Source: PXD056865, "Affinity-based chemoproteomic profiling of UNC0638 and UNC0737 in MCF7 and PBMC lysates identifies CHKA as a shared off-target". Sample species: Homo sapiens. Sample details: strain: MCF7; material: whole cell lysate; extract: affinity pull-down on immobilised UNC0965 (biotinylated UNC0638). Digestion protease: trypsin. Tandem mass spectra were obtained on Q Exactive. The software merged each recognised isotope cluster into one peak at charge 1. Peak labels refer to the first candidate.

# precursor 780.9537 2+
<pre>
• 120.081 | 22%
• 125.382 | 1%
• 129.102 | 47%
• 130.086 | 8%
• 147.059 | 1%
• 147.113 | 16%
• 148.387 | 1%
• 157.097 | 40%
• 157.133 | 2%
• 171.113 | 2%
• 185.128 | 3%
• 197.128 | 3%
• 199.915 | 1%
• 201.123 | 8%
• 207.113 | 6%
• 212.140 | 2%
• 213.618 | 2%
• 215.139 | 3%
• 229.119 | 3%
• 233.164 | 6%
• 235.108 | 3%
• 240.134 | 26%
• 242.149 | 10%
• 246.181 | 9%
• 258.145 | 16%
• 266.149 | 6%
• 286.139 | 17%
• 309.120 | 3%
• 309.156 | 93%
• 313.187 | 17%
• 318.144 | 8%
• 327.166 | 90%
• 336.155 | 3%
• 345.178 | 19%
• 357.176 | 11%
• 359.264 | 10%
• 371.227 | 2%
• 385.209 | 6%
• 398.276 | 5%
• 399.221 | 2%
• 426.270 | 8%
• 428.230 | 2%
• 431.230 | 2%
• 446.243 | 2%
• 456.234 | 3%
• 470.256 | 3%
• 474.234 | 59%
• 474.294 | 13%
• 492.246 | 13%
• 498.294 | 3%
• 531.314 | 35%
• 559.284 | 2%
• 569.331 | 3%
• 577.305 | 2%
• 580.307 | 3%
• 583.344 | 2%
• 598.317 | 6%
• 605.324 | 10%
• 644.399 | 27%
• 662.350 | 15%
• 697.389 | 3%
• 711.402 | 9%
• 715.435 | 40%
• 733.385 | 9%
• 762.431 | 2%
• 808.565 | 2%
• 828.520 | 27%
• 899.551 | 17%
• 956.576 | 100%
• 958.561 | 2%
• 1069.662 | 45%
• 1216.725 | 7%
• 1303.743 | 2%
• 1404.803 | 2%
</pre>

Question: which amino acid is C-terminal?
It is lysine (K).

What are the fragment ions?
mz,ion
147.113,y1 +K
246.181,y2 +V
359.264,y3 +L
474.294,y4 +D
531.314,y5 +G
644.399,y6 +I
715.435,y7 +A
828.520,y8 +I
899.551,y9 +A
956.576,y10 +G
1069.662,y11 +I
1216.725,y12 +F
1303.743,y13 +S
1404.803,y14 +T
157.097,b1 +[Carbamyl]-L
258.145,b2 +T
345.178,b3 +S
492.246,b4 +F
605.324,b5 +I
662.350,b6 +G
733.385,b7 +A
130.086,y1-NH3
240.134,b2-H2O
327.166,b3-H2O
474.234,b4-H2O
129.102,a1
157.133,int(AI-CO)
171.113,int(IG)
185.128,int(AI)
201.123,int(DL-CO)
207.113,int(SF-CO)
229.119,int(DL)
235.108,int(SF)
242.149,int(IGA)
286.139,int(IGD)
313.187,int(GAIA)
318.144,int(TSF-H2O)
336.155,int(TSF)
357.176,int(AIGD)
385.209,int(GDLV)
399.221,int(IGDL)
120.081,imm F

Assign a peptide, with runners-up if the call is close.
1. [Carbamyl]-LTSFIGAIAIGDLVK 0.90

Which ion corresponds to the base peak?
The ion at m/z 956.576 is y10, corresponding to the last 10 residues (GAIAIGDLVK), charge 1+.

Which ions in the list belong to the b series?
b1, b2, b3, b4, b5, b6 and b7.